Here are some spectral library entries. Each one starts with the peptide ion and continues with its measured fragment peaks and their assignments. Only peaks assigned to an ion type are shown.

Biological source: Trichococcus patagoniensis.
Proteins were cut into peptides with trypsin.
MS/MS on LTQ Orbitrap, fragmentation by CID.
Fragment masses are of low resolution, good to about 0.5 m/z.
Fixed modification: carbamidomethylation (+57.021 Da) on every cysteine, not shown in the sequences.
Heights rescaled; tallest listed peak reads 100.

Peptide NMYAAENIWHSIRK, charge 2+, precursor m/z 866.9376
409.15, 41 = b3
410.11, 6 = b3 iso1
416.21, 7 = y3
485.27, 6 = y4-H2O
503.23, 52 = y4
504.28, 5 = y4 iso1
534.06, 8 = b5-NH3
622.30, 13 = y5-H2O
640.40, 74 = y5
641.44, 16 = y5 iso1
662.91, 34 = y11++
680.09, 25 = b6
681.01, 6 = b6 iso1
744.25, 75 = y12++
793.75, 72 = b13++
794.43, 60 = b7
795.38, 8 = b7 iso1
808.49, 7 = y6-H2O
809.77, 28 = y13++
826.42, 100 = y6
827.55, 32 = y6 iso1
857.68, 50 = p-H2O++
939.39, 20 = y7
940.36, 7 = y7 iso1
1036.49, 9 = y8-NH3
1053.53, 65 = y8
1054.69, 38 = y8 iso1
1076.26, 17 = b9-NH3
1165.45, 6 = y9-NH3
1182.47, 48 = y9
1183.54, 17 = y9 iso1
1230.26, 67 = b10
1231.37, 33 = b10 iso1
1236.63, 8 = y10-NH3
1253.61, 50 = y10
1254.73, 25 = y10 iso1
1307.70, 9 = y11-NH3
1317.37, 22 = b11
1318.44, 14 = b11 iso1
1324.63, 47 = y11
1325.62, 19 = y11 iso1
1430.60, 24 = b12
1487.63, 20 = y12
1488.45, 9 = y12 iso1
Assignment confidence: 99%

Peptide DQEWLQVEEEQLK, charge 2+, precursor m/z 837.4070
373.05, 17 = b3
517.11, 28 = y4
531.04, 8 = a4
559.03, 23 = b4
628.05, 8 = y5-H2O
645.99, 32 = y5
647.15, 10 = y5 iso1
672.00, 41 = b5
673.11, 13 = b5 iso1
715.95, 18 = y11++
775.18, 84 = y6
799.90, 38 = b6
800.92, 12 = b6 iso1
828.46, 14 = p-H2O++
874.33, 44 = y7
875.51, 9 = y7 iso1
899.17, 90 = b7
900.09, 23 = b7 iso1
984.37, 7 = y8-H2O
1002.08, 100 = y8
1003.16, 36 = y8 iso1
1010.13, 10 = b8-H2O
1028.06, 24 = b8
1098.41, 6 = y9-NH3
1115.32, 59 = y9
1116.50, 15 = y9 iso1
1140.19, 6 = b9-NH3
1286.42, 12 = b10
1301.49, 61 = y10
1302.34, 16 = y10 iso1
1414.27, 16 = b11
1430.43, 29 = y11
1431.37, 14 = y11 iso1
Assignment confidence: 99%

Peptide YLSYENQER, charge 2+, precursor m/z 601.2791
248.94, 12 = a2
364.15, 7 = b3
527.04, 12 = b4
592.15, 100 = p-H2O++
656.14, 5 = b5
675.31, 14 = y5
838.13, 20 = y6
881.31, 3 = b7-NH3
925.24, 88 = y7
926.06, 4 = y7 iso1
1020.30, 3 = y8-H2O
1027.25, 3 = b8
Assignment confidence: 99%